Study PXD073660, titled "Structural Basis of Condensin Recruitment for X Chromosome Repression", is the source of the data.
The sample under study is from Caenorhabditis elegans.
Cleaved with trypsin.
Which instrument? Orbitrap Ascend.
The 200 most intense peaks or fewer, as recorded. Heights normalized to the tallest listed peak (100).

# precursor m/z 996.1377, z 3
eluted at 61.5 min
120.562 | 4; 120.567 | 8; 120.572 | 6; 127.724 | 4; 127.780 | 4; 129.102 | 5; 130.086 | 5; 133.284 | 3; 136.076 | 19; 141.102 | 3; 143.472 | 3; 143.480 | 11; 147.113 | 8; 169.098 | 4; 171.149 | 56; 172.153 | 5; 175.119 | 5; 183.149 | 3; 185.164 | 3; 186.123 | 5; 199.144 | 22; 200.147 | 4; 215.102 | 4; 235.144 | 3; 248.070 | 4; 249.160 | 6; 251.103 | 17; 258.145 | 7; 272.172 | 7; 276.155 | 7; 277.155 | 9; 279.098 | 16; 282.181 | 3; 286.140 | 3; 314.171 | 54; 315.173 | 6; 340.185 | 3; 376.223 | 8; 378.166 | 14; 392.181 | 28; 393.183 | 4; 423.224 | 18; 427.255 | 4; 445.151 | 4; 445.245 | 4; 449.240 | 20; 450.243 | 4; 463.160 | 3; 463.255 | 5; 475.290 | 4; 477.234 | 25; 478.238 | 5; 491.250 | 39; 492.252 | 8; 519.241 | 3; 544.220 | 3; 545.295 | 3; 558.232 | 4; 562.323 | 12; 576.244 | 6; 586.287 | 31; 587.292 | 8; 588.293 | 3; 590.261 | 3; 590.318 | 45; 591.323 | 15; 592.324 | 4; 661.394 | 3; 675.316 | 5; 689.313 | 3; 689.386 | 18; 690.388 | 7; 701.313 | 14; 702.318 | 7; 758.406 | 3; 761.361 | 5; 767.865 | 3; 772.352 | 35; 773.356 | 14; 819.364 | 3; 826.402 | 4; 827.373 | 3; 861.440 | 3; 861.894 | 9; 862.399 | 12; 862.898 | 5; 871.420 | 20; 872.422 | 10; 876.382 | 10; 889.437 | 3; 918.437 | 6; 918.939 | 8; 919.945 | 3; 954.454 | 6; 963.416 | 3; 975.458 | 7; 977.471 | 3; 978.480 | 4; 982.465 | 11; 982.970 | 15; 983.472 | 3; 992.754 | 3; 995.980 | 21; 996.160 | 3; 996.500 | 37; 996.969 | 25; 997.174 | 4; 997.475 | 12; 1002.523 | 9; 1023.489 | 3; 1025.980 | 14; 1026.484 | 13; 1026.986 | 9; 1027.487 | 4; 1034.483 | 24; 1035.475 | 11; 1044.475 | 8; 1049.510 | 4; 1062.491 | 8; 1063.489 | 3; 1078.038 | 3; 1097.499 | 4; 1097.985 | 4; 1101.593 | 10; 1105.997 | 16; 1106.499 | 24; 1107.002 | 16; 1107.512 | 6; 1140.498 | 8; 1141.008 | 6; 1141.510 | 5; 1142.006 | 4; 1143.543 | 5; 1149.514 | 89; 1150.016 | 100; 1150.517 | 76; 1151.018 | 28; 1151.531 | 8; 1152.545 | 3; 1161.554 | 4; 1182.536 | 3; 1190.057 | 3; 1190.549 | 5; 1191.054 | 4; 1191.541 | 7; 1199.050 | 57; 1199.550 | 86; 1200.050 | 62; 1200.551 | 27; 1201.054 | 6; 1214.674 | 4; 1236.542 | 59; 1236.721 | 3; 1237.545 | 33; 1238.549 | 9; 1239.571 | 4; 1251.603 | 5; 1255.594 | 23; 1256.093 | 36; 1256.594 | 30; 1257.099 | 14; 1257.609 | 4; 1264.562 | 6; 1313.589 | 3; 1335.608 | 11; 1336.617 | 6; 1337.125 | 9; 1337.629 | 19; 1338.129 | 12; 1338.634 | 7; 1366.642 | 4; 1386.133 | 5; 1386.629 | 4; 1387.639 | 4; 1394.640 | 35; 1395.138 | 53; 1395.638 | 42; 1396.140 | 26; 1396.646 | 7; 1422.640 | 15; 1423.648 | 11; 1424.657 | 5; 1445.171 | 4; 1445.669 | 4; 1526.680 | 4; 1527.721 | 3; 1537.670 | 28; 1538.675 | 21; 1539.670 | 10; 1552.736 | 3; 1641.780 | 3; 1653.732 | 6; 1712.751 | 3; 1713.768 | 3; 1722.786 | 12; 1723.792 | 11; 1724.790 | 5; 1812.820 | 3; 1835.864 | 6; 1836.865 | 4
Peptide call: VVDYLVSC[Carbamidomethyl]SGALK[Carbamidomethyl]DSVSDYVADYFEK 90%
Formula: C133H200N30O46S; Calculated monoisotopic mass: 2985.3954 Da; Precursor error: -1.4 ppm; Bond coverage: 23 of 25; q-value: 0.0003; Protein match: Condensin complex subunit 1 (dpy-28, Q9U2M1); Location: 109-134
Peaks accounted for: 129.102 -> y1-H2O; 130.086 -> y1-NH3; 136.076 -> immonium Y; 147.113 -> y1; 171.149 -> a2; 172.153 -> a2 iso1; 199.144 -> b2; 200.147 -> b2 iso1; 215.102 -> internal VD; 248.070 -> internal SC[Carbamidomethyl]; 249.160 -> internal YL-CO; 251.103 -> internal DY-CO; 258.145 -> y2-H2O; 276.155 -> y2; 277.155 -> internal YL; 279.098 -> internal DY; 286.140 -> internal VAD; 314.171 -> b3; 315.173 -> b3 iso1; 376.223 -> internal YLV; 378.166 -> y6-NH3++; 392.181 -> internal DYL; 393.183 -> internal DYL iso1; 423.224 -> y3; 449.240 -> a4; 450.243 -> a4 iso1; 463.255 -> internal YLVS; 477.234 -> b4; 478.238 -> b4 iso1; 491.250 -> internal VDYL; 492.252 -> internal VDYL iso1; 562.323 -> a5; 586.287 -> y4; 587.292 -> y4 iso1; 588.293 -> y4 iso2; 590.318 -> b5; 591.323 -> b5 iso1; 592.324 -> b5 iso2; 661.394 -> a6; 689.386 -> b6; 690.388 -> b6 iso1; 701.313 -> y5; 702.318 -> y5 iso1; 758.406 -> b7-H2O; 772.352 -> y6; 773.356 -> y6 iso1; 826.402 -> b15++; 861.894 -> y14++; 862.399 -> y14++ iso1; 862.898 -> y14++ iso2; 871.420 -> y7; 872.422 -> y7 iso1; 918.437 -> y15++; 918.939 -> y15++ iso1; 982.465 -> y17++; 982.970 -> y17++ iso1; 983.472 -> y17++ iso2; 1023.489 -> b9; 1025.980 -> y18++; 1026.484 -> y18++ iso1; 1026.986 -> y18++ iso2; 1027.487 -> y18++ iso3; 1034.483 -> y8; 1062.491 -> b10-H2O; 1063.489 -> b10-H2O iso1; 1105.997 -> y19++; 1106.499 -> y19++ iso1; 1107.002 -> y19++ iso2; 1107.512 -> y19++ iso3; 1143.543 -> b21++; 1149.514 -> y9; 1150.517 -> y9 iso1; 1199.050 -> y21++; 1199.550 -> y21++ iso1; 1200.050 -> y21++ iso2; 1200.551 -> y21++ iso3; 1236.542 -> y10; 1237.545 -> y10 iso1; 1238.549 -> y10 iso2; 1255.594 -> y22++; 1256.093 -> y22++ iso1; 1256.594 -> y22++ iso2; 1257.099 -> y22++ iso3; 1335.608 -> y11; 1336.617 -> y11 iso1; 1386.133 -> y24-NH3++; 1386.629 -> y24-NH3++ iso1; 1394.640 -> y24++; 1395.138 -> y24++ iso1; 1395.638 -> y24++ iso2; 1396.140 -> y24++ iso3; 1422.640 -> y12; 1423.648 -> y12 iso1; 1424.657 -> y12 iso2; 1537.670 -> y13; 1538.675 -> y13 iso1; 1539.670 -> y13 iso2; 1722.786 -> y14; 1723.792 -> y14 iso1; 1724.790 -> y14 iso2; 1835.864 -> y15; 1836.865 -> y15 iso1